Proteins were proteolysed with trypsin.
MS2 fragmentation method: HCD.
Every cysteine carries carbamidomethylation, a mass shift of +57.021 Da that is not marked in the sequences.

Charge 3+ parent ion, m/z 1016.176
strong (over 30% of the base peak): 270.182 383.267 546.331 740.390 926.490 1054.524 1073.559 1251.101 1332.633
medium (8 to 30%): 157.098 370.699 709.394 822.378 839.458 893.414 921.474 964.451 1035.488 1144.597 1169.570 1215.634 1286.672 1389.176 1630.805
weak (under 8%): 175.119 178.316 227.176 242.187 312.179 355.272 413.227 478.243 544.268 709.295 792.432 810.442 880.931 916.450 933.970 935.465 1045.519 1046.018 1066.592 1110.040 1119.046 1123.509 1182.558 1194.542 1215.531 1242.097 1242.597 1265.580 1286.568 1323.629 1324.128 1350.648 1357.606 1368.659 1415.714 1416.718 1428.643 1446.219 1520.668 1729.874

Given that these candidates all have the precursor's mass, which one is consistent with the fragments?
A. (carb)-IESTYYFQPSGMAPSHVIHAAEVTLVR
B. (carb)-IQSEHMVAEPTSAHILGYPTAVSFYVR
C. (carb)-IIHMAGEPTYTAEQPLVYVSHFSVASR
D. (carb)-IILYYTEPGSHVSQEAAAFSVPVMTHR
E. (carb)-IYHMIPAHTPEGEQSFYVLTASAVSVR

Chosen: D ((carb)-IILYYTEPGSHVSQEAAAFSVPVMTHR). The b and y ion matches total 2 for A, 3 for B, 4 for C, 31 for D and 2 for E.

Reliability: 0.90
Fragment ions:
| m/z | ion |
|---|---|
| 175.119 | y1 |
| 312.179 | y2 |
| 413.227 | y3 |
| 544.268 | y4 |
| 740.390 | y6 |
| 370.699 | y6++ |
| 839.458 | y7 |
| 926.490 | y8 |
| 1073.559 | y9 |
| 1144.597 | y10 |
| 1215.634 | y11 |
| 1286.672 | y12 |
| 1415.714 | y13 |
| 1630.805 | y15 |
| 1729.874 | y16 |
| 933.970 | y17++ |
| 1054.524 | y20++ |
| 1119.046 | y21++ |
| 1169.570 | y22++ |
| 1251.101 | y23++ |
| 1332.633 | y24++ |
| 1389.176 | y25++ |
| 157.098 | b1 |
| 270.182 | b2 |
| 383.267 | b3 |
| 546.331 | b4 |
| 709.394 | b5 |
| 810.442 | b6 |
| 1416.718 | b12 |
| 880.931 | b15++ |
| 916.450 | b16++ |
| 1045.519 | y20-H2O++ |
| 1046.018 | y20-NH3++ |
| 1110.040 | y21-H2O++ |
| 1242.097 | y23-H2O++ |
| 1242.597 | y23-NH3++ |
| 1323.629 | y24-H2O++ |
| 1324.128 | y24-NH3++ |
| 792.432 | b6-H2O |
| 921.474 | b7-H2O |
| 242.187 | a2 |
| 355.272 | a3 |
| 227.176 | internal IL |
| 478.243 | internal PGSHV |